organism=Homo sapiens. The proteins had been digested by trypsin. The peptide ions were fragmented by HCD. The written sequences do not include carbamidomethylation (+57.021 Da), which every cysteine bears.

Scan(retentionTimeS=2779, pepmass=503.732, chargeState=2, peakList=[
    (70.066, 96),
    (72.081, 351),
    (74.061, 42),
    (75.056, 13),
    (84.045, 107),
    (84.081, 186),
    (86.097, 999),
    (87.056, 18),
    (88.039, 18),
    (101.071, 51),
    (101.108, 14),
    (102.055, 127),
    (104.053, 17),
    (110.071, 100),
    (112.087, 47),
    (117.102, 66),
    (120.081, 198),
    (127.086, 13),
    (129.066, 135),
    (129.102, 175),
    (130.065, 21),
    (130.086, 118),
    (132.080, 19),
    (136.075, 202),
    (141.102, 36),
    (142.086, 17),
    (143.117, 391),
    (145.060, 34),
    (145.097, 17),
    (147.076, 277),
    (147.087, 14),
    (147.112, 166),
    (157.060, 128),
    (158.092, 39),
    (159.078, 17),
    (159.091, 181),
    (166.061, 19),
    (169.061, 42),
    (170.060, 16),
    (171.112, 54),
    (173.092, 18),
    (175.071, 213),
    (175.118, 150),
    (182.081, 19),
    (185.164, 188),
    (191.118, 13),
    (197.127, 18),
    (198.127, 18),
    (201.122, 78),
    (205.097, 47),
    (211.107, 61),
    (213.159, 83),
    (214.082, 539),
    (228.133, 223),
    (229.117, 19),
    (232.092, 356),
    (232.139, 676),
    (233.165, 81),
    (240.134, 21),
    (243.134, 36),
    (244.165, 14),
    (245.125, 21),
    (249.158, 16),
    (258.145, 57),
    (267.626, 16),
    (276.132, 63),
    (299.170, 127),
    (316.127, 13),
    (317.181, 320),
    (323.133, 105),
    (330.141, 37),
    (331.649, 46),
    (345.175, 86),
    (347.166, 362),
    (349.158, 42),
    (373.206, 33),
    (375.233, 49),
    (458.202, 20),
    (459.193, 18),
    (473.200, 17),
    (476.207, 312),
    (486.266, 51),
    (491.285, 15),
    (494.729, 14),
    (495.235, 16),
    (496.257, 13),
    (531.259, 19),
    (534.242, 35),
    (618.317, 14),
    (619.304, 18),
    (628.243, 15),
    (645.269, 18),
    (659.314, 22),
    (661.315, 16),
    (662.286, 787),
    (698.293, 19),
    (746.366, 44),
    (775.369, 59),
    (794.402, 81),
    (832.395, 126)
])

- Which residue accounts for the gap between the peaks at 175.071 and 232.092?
  Gap of 57.021 observed, consistent with residue mass 57.021 for glycine (G).

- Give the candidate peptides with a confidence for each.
  SSGIWEN[Deamidated]GR (confidence 99%)

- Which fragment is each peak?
  175.118,y1
232.139,y2
347.166,y3
476.207,y4
662.286,y5
331.649,y5²⁺
775.369,y6
832.395,y7
175.071,b2
232.092,b3
345.175,b4
531.259,b5
158.092,y1-NH3
330.141,y3-NH3
458.202,y4-H2O
323.133,y5-NH3²⁺
157.060,b2-H2O
214.082,b3-H2O
147.076,a2
317.181,a4
494.729,precursor-H2O²⁺
143.117,int GI-CO
145.060,int SG
171.112,int GI
240.134,int SGI-H2O
258.145,int SGI
316.127,int WE
84.045,immonium E-H2O
86.097,immonium L/I
102.055,immonium E
112.087,immonium R-NH3
159.091,immonium W
495.235,precursor-H2O²⁺ iso1

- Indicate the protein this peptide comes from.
  Centromere protein F (CENPF, P49454), residues 2935 to 2943.

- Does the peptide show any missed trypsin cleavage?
  It has none.

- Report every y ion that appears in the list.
  y1, y2, y3, y4, y5, y6 and y7.

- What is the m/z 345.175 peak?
  The peak at m/z 345.175 is assigned to b4, which represents the first 4 residues (SSGI), charge 1+.